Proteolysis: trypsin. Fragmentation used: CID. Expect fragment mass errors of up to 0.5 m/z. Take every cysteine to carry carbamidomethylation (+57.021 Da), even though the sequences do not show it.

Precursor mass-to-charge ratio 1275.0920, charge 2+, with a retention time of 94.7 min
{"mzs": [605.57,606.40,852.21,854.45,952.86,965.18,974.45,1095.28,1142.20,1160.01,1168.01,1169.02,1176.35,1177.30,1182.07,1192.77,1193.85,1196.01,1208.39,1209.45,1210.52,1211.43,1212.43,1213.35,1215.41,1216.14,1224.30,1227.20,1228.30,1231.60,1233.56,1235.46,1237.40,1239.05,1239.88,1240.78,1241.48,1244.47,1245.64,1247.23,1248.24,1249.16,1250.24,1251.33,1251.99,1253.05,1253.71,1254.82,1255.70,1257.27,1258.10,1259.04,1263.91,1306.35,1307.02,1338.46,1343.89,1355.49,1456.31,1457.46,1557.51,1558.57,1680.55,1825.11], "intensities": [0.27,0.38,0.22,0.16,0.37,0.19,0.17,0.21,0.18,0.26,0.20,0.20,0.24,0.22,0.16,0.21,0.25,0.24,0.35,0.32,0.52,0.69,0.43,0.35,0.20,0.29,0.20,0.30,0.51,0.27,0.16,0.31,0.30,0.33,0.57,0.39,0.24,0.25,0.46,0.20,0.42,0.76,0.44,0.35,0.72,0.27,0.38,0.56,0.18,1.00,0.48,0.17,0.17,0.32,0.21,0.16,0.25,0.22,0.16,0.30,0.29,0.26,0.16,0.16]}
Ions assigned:
606.40 y5
852.21 y7
1208.39 y10
1355.49 y11
1557.51 y13
1182.07 y20²⁺
974.45 b9-H2O
1209.45 y10 iso1
1558.57 y13 iso1
Best match: DAQNTFAMLTTFNEIDMTNLMK, probable
Modifications: none | Theoretical neutral mass: 2548.1648 Da | Share of listed intensity explained: 12% | Bond coverage: 6 of 21 | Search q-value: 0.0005 | Precursor neutral mass: 2548.169 Da